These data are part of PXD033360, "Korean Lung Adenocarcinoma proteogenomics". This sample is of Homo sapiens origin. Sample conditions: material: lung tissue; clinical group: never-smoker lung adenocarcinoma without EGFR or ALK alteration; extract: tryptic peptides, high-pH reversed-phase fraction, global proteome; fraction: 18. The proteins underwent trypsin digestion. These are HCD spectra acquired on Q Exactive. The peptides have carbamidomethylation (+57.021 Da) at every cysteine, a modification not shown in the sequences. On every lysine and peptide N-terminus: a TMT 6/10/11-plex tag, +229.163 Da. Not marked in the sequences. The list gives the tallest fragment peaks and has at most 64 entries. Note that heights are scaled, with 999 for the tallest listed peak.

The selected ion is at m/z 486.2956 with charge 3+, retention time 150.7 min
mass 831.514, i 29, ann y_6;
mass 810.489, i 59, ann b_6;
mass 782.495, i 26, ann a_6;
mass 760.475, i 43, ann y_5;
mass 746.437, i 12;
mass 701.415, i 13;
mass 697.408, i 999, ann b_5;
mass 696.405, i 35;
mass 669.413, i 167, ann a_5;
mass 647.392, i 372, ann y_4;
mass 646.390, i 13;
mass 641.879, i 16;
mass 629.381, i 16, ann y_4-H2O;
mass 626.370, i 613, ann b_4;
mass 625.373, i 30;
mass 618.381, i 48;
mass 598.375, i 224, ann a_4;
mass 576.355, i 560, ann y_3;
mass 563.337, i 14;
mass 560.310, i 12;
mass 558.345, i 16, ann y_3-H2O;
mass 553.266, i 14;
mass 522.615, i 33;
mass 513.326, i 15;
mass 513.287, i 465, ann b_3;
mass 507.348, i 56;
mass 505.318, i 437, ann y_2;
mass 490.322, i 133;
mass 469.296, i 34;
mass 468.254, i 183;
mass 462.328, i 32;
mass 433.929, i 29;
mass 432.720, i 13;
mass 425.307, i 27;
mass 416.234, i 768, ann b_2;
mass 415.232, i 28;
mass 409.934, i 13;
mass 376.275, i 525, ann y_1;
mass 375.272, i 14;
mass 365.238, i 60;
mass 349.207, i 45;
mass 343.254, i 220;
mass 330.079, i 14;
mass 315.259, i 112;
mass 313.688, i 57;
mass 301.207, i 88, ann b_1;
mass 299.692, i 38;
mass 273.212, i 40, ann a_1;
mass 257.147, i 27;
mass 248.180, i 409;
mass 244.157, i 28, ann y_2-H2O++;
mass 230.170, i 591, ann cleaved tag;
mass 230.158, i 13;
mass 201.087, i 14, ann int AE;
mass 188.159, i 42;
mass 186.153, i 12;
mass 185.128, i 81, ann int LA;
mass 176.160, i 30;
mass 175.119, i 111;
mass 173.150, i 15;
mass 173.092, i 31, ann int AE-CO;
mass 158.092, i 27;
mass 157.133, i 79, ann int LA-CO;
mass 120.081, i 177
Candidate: ADPLALAAEK
Chance of being right: 0.99
Modifications: only the fixed ones; Calculated monoisotopic mass: 1455.8703 Da; Error: -3.6 ppm; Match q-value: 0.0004; Source protein: Mitochondrial 10-formyltetrahydrofolate dehydrogenase (ALDH1L2, Q3SY69); Order taken from the database: none